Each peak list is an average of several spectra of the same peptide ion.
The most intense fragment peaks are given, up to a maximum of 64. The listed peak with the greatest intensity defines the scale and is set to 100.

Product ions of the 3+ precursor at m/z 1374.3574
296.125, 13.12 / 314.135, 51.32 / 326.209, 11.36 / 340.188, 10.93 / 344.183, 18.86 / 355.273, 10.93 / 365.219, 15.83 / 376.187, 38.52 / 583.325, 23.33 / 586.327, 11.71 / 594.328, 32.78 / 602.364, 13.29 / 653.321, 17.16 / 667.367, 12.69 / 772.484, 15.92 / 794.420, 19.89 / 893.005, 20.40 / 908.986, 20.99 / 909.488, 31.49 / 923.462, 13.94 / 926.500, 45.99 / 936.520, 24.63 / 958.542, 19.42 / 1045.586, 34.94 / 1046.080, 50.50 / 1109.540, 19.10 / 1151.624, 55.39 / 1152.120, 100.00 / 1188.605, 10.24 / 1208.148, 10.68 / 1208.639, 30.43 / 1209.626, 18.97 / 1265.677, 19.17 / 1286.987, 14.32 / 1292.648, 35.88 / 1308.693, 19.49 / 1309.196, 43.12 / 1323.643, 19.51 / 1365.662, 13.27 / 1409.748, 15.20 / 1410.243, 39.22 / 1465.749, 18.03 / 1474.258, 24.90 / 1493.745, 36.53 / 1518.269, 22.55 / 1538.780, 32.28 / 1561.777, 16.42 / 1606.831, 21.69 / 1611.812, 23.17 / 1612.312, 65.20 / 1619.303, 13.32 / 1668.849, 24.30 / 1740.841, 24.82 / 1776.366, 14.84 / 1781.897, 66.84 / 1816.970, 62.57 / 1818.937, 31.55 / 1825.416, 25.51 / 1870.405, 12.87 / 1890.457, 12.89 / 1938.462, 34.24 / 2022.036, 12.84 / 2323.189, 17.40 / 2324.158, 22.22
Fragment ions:
586.33  y4
794.42  y6 +HA
923.46  y7 +E
1109.54  y8 +W
1323.64  y10 +DV
1493.75  y12 +GL
1606.83  y13 +L
1816.97  y15 +PI
908.99  y15^2
2323.19  y21
653.32  y10-H2O^2
1209.63  y22-H2O^2
909.49  y15^2 isotope
2324.16  y21 isotope
Candidates: {"LAVVSTAN(deam)QDSPLMGEAISGASGFPILGLDVWEHAYYLK": "90%"}
Modifications: deamidation on N8; Chemical formula: C188H286N44O58S; Monoisotopic mass: 4120.0503 Da; Matched intensity: 20%

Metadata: Taxonomy: Escherichia coli. The data were collected using HCD fragmentation.